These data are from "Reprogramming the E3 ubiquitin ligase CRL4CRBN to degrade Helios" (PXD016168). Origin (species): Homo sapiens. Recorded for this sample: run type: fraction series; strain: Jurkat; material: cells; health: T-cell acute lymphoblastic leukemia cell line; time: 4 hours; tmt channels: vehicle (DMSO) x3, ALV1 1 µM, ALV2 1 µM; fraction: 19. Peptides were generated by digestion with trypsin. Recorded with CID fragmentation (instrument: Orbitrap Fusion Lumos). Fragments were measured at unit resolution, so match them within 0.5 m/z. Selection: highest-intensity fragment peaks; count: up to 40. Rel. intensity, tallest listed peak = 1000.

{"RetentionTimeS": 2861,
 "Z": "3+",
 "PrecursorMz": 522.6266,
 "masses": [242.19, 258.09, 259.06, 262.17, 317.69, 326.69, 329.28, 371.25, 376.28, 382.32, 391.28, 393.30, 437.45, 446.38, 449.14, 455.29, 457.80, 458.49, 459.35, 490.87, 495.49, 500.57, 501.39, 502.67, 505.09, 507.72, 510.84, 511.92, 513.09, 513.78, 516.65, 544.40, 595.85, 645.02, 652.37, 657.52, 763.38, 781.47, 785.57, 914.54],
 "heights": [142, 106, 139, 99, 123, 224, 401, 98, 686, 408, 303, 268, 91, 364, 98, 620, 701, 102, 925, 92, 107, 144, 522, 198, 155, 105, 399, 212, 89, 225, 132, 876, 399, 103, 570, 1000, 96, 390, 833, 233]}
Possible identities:
1. (tmt)-GTGVLQEEM(ox)K(tmt): 99%
Mods: a TMT 6/10/11-plex tag on the N-terminus, oxidation on M9 and a TMT 6/10/11-plex tag on K10
Molecular formula: C61[13C]8H118N14[15N]2O22S
Calculated monoisotopic mass: 1564.8536 Da
Backbone bonds with an ion: 6 of 9
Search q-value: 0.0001
Protein: Conserved oligomeric Golgi complex subunit 1 (COG1, Q8WTW3)
Residues: 307-316
Organism: Homo sapiens
Observed mass: 1564.858 Da
Peak annotations:
  262.17 y2 2+
  326.69 y3 2+
  329.28 b5 2+
  376.28 y1
  391.28 y4 2+
  393.30 b6 2+
  455.29 y5 2+
  457.80 b7 2+
  516.65 prec-H2O 3+
  544.40 b4
  595.85 b9 2+
  652.37 y3
  657.52 b5
  763.38 y4-H2O
  781.47 y4
  785.57 b6
  914.54 b7